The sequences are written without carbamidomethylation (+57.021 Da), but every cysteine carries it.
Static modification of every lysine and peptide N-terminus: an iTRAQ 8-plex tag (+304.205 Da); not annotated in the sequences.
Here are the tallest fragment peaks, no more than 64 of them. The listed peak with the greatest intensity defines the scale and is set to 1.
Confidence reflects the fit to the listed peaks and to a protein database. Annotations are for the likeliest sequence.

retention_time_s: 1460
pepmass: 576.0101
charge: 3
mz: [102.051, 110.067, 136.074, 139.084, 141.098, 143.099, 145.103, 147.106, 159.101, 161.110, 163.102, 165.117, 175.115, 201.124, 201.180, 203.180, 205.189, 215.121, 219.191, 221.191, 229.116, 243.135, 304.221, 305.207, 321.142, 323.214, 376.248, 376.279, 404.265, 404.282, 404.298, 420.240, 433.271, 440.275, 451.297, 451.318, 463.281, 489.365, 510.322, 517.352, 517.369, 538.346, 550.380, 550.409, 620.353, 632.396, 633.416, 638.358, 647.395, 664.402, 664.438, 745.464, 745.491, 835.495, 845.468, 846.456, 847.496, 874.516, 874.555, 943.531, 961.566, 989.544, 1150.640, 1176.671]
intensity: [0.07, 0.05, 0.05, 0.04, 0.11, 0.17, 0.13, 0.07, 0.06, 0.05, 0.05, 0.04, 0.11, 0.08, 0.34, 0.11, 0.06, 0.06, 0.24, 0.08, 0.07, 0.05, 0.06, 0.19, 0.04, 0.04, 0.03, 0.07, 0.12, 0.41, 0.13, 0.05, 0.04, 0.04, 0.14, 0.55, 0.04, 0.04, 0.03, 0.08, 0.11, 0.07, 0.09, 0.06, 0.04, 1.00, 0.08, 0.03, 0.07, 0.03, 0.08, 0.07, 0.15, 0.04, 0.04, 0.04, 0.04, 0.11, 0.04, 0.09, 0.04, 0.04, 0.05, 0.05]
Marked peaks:
451.318,y(1)
550.380,y(2)
664.438,y(3)
404.282,b(1)
517.369,b(2)
632.396,b(3)
745.464,b(4)
874.516,b(5)
961.566,b(6)
647.395,y(3)-NH3
835.495,y(5)-NH3
943.531,b(6)-H2O
376.279,a(1)
489.365,a(2)
243.135,internal LE
Peptide matches:
* VLDLESTNVK (0.99)
Modified residues: only the fixed ones; Chemical formula: C62[13C]14H132N18[15N]2O24; Calculated mass: 1725.0134 Da; Mass error: -2.8 ppm; Explained intensity: 42%; Backbone bonds with an ion: 9 of 9; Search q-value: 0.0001; Precursor neutral mass: 1725.008 Da

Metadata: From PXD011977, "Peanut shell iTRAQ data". The biological material was derived from Arachis hypogaea. Sample details: run type: fraction series; material: shell; extract: high-pH reversed-phase peptide fraction; itraq channels: mixed treatment conditions. Cleaved with trypsin. Which instrument? TripleTOF 5600.